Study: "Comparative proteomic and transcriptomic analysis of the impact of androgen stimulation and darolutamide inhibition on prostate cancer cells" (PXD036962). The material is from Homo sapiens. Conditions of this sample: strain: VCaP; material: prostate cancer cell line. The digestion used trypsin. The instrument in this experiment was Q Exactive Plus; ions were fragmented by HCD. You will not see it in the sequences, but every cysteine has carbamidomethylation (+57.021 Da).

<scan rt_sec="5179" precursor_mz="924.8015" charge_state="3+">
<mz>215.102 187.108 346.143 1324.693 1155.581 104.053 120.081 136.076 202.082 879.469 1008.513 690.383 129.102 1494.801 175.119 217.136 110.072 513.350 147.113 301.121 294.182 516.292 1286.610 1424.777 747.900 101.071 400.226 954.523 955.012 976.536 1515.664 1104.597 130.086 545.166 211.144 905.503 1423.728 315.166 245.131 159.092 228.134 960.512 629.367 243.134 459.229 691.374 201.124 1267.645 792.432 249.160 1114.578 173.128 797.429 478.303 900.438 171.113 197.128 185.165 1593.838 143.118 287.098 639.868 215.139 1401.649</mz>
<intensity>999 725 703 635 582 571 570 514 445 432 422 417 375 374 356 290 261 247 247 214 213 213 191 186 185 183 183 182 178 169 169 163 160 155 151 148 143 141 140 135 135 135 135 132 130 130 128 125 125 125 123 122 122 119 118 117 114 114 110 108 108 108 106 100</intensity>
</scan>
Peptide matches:
  DVMLENYSNLVAVGYQASKPDALFK [0.99]
Formula: C125H194N30O39S
Calculated monoisotopic mass: 2771.3840 Da
Precursor mass error: -0.5 ppm
Intensity explained: 62%
Bonds covered: 15 of 24
Residues the ladder does not order: D1-V2, E5-Y7, S8-L10, A12-V13, S18-K19, P20-D21, A22-L23
Interpreted peaks: 215.10: b2; 187.11: a2; 346.14: b3; 1324.69: y12; 104.05: Imm-M; 120.08: Imm-F; 136.08: Imm-Y; 202.08: internal-SN; 690.38: y6; 129.10: y1-H2O; 1494.80: y14; 217.14: internal-ML-CO; 147.11: y1; 294.18: y2; 747.90: y14^2+; 101.07: Imm-Q; 954.52: y18^2+; 976.54: y9; 1104.60: y10; 130.09: y1-NH3; 905.50: y8; 315.17: internal-SNL; 245.13: internal-ML; 228.13: internal-NL; 243.13: internal-LE; 459.23: b4; 1267.65: y11; 797.43: y15^2+; 478.30: y4; 171.11: internal-VA; 1593.84: y15; 143.12: internal-VA-CO; 215.14: internal-LE-CO